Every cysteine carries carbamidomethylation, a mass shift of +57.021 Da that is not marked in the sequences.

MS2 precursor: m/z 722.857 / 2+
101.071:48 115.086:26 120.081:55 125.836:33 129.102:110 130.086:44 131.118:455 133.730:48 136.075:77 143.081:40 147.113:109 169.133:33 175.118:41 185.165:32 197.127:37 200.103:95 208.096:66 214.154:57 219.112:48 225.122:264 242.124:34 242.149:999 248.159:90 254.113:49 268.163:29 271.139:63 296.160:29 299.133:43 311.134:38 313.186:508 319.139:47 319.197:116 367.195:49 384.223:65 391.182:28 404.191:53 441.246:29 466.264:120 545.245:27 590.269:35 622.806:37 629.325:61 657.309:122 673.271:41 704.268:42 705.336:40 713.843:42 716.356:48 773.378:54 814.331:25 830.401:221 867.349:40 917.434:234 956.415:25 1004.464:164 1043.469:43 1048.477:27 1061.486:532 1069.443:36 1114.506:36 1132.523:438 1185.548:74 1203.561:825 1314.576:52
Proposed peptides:
  LQAAGSSGGSYFATK (prob. 99%)
Molecular formula: C63H97N17O22
Matched intensity: 80%
Cleavages seen: 13 of 14
Protein: ENTH domain-containing protein (Mp_6g02740, A0AAF6BMV9)
Protein positions: 349-363
Species: Marchantia polymorpha
Peak identities:
| m/z | ion |
|---|---|
| 101.071 | Imm-Q |
| 115.086 | int. AA-CO |
| 120.081 | Imm-F |
| 129.102 | y1-H2O |
| 130.086 | y1-NH3 |
| 136.075 | Imm-Y |
| 143.081 | int. AA |
| 147.113 | y1 |
| 200.103 | int. QA |
| 214.154 | a2 |
| 219.112 | int. FA |
| 225.122 | b2-NH3 |
| 242.149 | b2 |
| 248.159 | y2 |
| 271.139 | int. QAA |
| 296.160 | b3-NH3 |
| 313.186 | b3 |
| 319.197 | y3 |
| 367.195 | b4-NH3 |
| 384.223 | b4 |
| 441.246 | b5 |
| 466.264 | y4 |
| 629.325 | y5 |
| 657.309 | y14-H2O^2+ |
| 713.843 | parent-H2O^2+ |
| 716.356 | y6 |
| 773.378 | y7 |
| 830.401 | y8 |
| 917.434 | y9 |
| 1004.464 | y10 |
| 1043.469 | y11-H2O |
| 1061.486 | y11 |
| 1114.506 | y12-H2O |
| 1132.523 | y12 |
| 1185.548 | y13-H2O |
| 1203.561 | y13 |

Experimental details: Species sampled: Marchantia polymorpha. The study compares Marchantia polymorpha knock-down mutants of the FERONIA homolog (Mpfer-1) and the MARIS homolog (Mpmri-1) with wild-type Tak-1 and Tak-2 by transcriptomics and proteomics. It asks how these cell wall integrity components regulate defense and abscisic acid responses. Experimental condition: run type: fraction series; material: thallus with rhizoids; pooled conditions: Tak-1, Tak-2, Mpfer-1, Mpmri-1; extract: strong cation exchange fractionation; fraction: SCX fraction 5. Digestion enzyme: trypsin. Peptides were fragmented with HCD and the spectra were recorded on Q Exactive Plus.